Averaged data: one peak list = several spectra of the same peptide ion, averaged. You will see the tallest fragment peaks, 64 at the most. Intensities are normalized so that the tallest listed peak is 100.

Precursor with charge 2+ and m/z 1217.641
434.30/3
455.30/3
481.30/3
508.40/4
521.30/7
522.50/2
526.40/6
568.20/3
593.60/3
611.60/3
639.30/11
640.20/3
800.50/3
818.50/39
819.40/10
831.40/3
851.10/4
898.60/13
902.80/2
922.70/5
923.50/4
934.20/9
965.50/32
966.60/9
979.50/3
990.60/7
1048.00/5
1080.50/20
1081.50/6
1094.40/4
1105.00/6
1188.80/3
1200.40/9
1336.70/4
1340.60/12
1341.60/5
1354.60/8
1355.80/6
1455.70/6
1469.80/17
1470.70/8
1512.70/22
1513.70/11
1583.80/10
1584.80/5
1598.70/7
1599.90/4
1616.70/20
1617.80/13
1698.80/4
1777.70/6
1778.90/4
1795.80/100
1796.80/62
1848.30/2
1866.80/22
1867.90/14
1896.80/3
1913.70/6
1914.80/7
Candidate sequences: {"LILDIAPDAGDLFDFPSLSSISK": "confident, 99%"}
Molecular formula: C112H176N24O36
Calculated mass: 2433.2679 Da
Explained intensity: 85%
Bond coverage: 14 of 22
Source protein: Uncharacterized helicase C694.02 (SPAC694.02, Q9P7T8)
Position in protein: 358-380
Protein's organism: Schizosaccharomyces pombe
Fragment annotation:
434.30/3 = y4
455.30/3 = b4
481.30/3 = n/a
508.40/4 = n/a
521.30/7 = y5
522.50/2 = n/a
526.40/6 = n/a
568.20/3 = b5
593.60/3 = n/a
611.60/3 = n/a
639.30/11 = b6
640.20/3 = b6 13C
800.50/3 = y8-18
818.50/39 = y8
819.40/10 = y8 13C
831.40/3 = n/a
851.10/4 = n/a
898.60/13 = y17^2
902.80/2 = n/a
922.70/5 = n/a
923.50/4 = n/a
934.20/9 = y18^2
965.50/32 = y9
966.60/9 = y9 13C
979.50/3 = b10
990.60/7 = y19^2
1048.00/5 = y20^2
1080.50/20 = y10
1081.50/6 = y10 13C
1094.40/4 = b11
1105.00/6 = n/a
1188.80/3 = n/a
1200.40/9 = n/a
1336.70/4 = b13-18
1340.60/12 = y12
1341.60/5 = y12 13C
1354.60/8 = b13
1355.80/6 = n/a
1455.70/6 = y13
1469.80/17 = b14
1470.70/8 = b14 13C
1512.70/22 = y14
1513.70/11 = y14 13C
1583.80/10 = y15
1584.80/5 = y15 13C
1598.70/7 = b15-18
1599.90/4 = n/a
1616.70/20 = b15
1617.80/13 = b15 13C
1698.80/4 = y16
1777.70/6 = n/a
1778.90/4 = n/a
1795.80/100 = y17
1796.80/62 = y17 13C
1848.30/2 = n/a
1866.80/22 = y18
1867.90/14 = y18 13C
1896.80/3 = n/a
1913.70/6 = n/a
1914.80/7 = n/a

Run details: The origin of the sample is Schizosaccharomyces pombe. Peptides were fragmented with CID. Expect fragment mass errors of up to 0.5 m/z.